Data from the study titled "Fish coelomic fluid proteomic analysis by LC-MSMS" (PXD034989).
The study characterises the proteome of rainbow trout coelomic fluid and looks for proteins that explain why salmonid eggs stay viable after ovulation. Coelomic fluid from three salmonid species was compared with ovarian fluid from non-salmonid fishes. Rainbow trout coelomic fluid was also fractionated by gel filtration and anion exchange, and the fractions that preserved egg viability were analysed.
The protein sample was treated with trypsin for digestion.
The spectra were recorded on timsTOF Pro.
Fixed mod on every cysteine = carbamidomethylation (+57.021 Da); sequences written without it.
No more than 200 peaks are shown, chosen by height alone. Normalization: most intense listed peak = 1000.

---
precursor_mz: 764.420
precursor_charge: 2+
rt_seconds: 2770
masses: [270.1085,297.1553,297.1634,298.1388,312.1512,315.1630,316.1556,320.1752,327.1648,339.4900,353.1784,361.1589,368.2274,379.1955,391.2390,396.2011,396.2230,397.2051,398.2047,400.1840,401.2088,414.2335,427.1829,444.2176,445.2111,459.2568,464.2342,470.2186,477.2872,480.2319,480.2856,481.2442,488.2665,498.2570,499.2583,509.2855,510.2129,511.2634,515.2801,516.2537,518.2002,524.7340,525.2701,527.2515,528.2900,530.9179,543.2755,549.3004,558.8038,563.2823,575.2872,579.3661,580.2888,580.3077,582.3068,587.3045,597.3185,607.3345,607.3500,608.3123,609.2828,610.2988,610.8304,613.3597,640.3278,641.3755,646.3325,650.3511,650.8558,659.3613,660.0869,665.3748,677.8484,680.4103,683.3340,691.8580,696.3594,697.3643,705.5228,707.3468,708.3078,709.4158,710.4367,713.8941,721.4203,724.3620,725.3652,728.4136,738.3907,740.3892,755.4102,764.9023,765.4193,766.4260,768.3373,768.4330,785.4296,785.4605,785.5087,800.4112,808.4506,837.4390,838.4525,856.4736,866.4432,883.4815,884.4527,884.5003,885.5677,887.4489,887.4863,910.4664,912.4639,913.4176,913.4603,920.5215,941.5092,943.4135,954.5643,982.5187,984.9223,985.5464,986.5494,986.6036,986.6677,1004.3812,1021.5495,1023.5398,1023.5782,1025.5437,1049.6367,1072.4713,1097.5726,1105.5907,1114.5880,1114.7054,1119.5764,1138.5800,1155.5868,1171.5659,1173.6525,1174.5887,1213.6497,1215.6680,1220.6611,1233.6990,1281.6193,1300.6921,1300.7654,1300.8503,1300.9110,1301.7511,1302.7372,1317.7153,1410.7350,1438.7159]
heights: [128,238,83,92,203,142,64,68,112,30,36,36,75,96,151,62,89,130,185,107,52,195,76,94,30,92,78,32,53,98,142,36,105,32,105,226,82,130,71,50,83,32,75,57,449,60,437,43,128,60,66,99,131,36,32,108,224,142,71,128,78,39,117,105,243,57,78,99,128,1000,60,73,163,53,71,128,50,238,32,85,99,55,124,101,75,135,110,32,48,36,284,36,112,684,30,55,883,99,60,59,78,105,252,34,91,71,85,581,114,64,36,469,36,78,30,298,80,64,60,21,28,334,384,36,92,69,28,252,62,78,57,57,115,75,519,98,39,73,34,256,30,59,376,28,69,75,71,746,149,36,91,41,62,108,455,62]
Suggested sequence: VQSVETVGSLHIMK
Certainty: probable
Monoisotopic mass: 1526.8127 Da | Share of listed intensity explained: 37% | From protein: Fibrinogen alpha chain (A0A8K9UN39) | Protein positions: 191-204 | Order taken from the database: V1-Q2, I12-K14
Peaks accounted for:
391.2390: y(3)
528.2900: y(4)
641.3755: y(5)
728.4136: y(6)
785.4296: y(7)
884.5003: y(8)
985.5464: y(9)
1114.5880: y(10)
1213.6497: y(11)
607.3345: y(11)++
1300.6921: y(12)
650.8558: y(12)++
315.1630: b(3)
414.2335: b(4)
543.2755: b(5)
800.4112: b(8)
887.4489: b(9)
511.2634: y(4)-NH3
1097.5726: y(10)-NH3
1410.7350: y(13)-H2O
297.1553: b(3)-H2O
298.1388: b(3)-NH3
396.2230: b(4)-H2O
397.2051: b(4)-NH3
525.2701: b(5)-H2O
982.5187: b(10)-H2O
1119.5764: b(11)-H2O
515.2801: a(5)
755.4102: precursor-H2O++
986.5494: y(9) isotope